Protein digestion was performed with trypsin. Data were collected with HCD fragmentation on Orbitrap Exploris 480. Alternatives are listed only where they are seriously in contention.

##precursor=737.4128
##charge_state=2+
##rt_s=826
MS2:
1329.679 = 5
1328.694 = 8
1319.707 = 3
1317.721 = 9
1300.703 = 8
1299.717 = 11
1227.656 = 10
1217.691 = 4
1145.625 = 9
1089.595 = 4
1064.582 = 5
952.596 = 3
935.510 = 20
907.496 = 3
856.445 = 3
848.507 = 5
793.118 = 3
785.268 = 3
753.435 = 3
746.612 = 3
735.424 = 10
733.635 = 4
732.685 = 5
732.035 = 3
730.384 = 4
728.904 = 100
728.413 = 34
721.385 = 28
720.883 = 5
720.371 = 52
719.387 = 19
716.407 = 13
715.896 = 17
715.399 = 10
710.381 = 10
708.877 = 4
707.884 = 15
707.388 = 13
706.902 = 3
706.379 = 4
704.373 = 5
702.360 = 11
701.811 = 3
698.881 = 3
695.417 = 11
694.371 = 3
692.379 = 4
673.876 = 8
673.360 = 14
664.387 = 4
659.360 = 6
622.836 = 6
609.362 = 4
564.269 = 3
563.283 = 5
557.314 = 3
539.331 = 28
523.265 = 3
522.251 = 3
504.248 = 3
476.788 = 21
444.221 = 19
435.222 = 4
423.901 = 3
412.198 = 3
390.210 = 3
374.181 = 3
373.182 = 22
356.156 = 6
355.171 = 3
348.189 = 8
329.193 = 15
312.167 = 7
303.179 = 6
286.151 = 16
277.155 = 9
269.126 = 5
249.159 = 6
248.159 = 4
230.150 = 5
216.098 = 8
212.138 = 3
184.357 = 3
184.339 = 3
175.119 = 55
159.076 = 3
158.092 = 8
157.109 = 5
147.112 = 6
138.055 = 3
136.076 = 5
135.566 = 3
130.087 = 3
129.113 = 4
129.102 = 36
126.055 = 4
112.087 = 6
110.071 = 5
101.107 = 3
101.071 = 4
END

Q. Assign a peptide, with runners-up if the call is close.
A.
* KTYESIGRPLPGR, 99%

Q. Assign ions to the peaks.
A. 101.107 a1, 112.087 Imm-R-NH3, 129.113 Imm-R, 136.076 Imm-Y, 157.109 y1-H2O, 158.092 y1-NH3, 175.119 y1, 212.138 b2-H2O, 230.150 b2, 312.167 y3-NH3, 329.193 y3, 476.788 y9²⁺, 504.248 b4-H2O, 522.251 b4, 539.331 y5, 622.836 y11²⁺, 673.360 y12²⁺, 704.373 b6-H2O, 728.413 precursor-H2O²⁺, 728.904 precursor-NH3²⁺, 735.424 y7-NH3, 848.507 y8-NH3, 907.496 a8, 935.510 b8, 1064.582 y10-NH3, 1145.625 b10, 1227.656 y11-NH3, 1299.717 b12, 1328.694 y12-NH3

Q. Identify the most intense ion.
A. m/z 728.904 is identified as precursor-NH3²⁺, representing the whole peptide after loss of ammonia.

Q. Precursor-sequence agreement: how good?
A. The calculated m/z is 737.4123, so the error is +0.7 ppm.

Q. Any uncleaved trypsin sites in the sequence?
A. Cleavage was missed after K1, for a total of 1.